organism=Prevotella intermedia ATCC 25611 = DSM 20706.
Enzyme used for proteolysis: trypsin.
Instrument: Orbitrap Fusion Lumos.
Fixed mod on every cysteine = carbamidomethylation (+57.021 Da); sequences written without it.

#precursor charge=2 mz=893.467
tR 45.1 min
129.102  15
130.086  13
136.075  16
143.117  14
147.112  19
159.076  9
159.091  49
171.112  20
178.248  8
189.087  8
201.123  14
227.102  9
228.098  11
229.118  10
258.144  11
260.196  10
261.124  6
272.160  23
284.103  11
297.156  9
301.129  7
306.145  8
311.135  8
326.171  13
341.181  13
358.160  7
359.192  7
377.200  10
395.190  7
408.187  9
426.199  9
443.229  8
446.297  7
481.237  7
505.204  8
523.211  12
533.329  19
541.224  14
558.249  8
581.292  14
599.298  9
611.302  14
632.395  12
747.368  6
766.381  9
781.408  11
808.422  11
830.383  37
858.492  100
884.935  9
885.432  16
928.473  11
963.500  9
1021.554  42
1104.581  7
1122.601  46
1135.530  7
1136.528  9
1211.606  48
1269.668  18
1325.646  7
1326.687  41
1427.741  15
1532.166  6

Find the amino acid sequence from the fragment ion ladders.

A precursor at m/z 893.467 with charge 2+ means a neutral mass of 1784.919 Da.

Take water plus a proton (19.018) as the start and read the y series from the C-terminus:
y1 147.112: +128.094 = K
y2 260.196: +113.084 = L/I
y4 446.297: +186.101 = a gap consistent with S + V
y5 533.329: +87.032 = S
y6 632.395: +99.066 = V
y8 858.492: +226.097 = a gap consistent with E + P
y9 1021.554: +163.062 = Y
y10 1122.601: +101.047 = T
y11 1269.668: +147.067 = F
y12 1326.687: +57.019 = G
y13 1427.741: +101.054 = T
Difference between MH+ and the last y ion: 358.19 = an unassigned stretch

b ladder, read from the N-terminal end, beginning with a proton (1.007):
b2 171.112: +170.105 = a gap consistent with A + V, or G + L/I
b3 272.160: +101.048 = T
b4 359.192: +87.032 = S

Partial sequence: <170.105>TSTGFTY<226.097>VS<186.101>LK. Read L as L or I.

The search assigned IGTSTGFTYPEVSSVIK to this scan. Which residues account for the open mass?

The gap of 170.105 is IG, calculated 170.106.
The gap of 226.097 is PE, calculated 226.095.
The gap of 186.101 is SV, calculated 186.100.
Total: 1784.920 Da calculated, 1784.919 Da from the precursor.

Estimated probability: 0.99
Fragment matches: 858.492 y8; 1122.601 y10; 1021.554 y9; 1326.687 y12; 272.160 b3; 171.112 b2; 533.329 y5; 147.112 y1; 1269.668 y11; 136.075 Imm-Y; 129.102 y1-18; 1427.741 y13; 143.117 a2; 201.123 int EV-28; 341.181 b4-18; 130.086 y1-17; 326.171 int PEV; 632.395 y6; 260.196 y2; 229.118 int EV; 1136.528 b11-18; 159.076 int GT; 599.298 int PEVSSV; 227.102 int PE; 189.087 int TS; 306.145 int TGF; 359.192 b4; 446.297 y4; 1104.581 y10-18; 261.124 int YP; 747.368 b8-18